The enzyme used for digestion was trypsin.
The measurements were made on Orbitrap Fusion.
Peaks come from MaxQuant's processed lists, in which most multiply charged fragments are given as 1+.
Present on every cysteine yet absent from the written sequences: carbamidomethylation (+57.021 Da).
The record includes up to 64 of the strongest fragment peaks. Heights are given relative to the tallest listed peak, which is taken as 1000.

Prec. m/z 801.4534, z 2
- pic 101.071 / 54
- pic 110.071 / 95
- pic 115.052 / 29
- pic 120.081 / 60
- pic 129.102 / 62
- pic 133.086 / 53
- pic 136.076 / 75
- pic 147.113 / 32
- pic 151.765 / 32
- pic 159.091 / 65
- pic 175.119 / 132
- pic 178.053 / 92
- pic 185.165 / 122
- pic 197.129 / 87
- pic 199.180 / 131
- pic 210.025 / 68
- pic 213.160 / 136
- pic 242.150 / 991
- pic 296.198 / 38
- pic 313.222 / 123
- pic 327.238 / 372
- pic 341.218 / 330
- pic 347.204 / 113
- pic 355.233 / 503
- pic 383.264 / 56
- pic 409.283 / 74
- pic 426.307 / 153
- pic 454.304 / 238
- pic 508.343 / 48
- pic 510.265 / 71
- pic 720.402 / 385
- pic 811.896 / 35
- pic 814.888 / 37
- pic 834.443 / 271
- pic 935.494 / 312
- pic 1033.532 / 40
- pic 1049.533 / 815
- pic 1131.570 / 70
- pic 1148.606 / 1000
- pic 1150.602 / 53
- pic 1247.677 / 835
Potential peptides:
- AGLIVVNTNPLYTAR: firm, 99%
Modified residues: none
Formula: C72H120N20O21
Error: -0.9 ppm
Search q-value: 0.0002
Neutral mass: 1600.892 Da
Residues the ladder does not order: A1-L3, P10-L11, T13-A14
Annotated peaks:
- pic 101.071 / 54 [a2]
- pic 110.071 / 95 [?]
- pic 115.052 / 29 [?]
- pic 120.081 / 60 [?]
- pic 129.102 / 62 [?]
- pic 133.086 / 53 [?]
- pic 136.076 / 75 [imm Y]
- pic 147.113 / 32 [?]
- pic 151.765 / 32 [?]
- pic 159.091 / 65 [?]
- pic 175.119 / 132 [y1]
- pic 178.053 / 92 [?]
- pic 185.165 / 122 [internal-IV-CO]
- pic 197.129 / 87 [?]
- pic 199.180 / 131 [?]
- pic 210.025 / 68 [?]
- pic 213.160 / 136 [internal-IV]
- pic 242.150 / 991 [b3]
- pic 296.198 / 38 [?]
- pic 313.222 / 123 [?]
- pic 327.238 / 372 [a4]
- pic 341.218 / 330 [?]
- pic 347.204 / 113 [y3]
- pic 355.233 / 503 [b4]
- pic 383.264 / 56 [internal-GLIV]
- pic 409.283 / 74 [?]
- pic 426.307 / 153 [a5]
- pic 454.304 / 238 [b5]
- pic 508.343 / 48 [?]
- pic 510.265 / 71 [y4]
- pic 720.402 / 385 [y6]
- pic 811.896 / 35 [?]
- pic 814.888 / 37 [?]
- pic 834.443 / 271 [y7]
- pic 935.494 / 312 [y8]
- pic 1033.532 / 40 [?]
- pic 1049.533 / 815 [y9]
- pic 1131.570 / 70 [y10-NH3]
- pic 1148.606 / 1000 [y10]
- pic 1150.602 / 53 [?]
- pic 1247.677 / 835 [y11]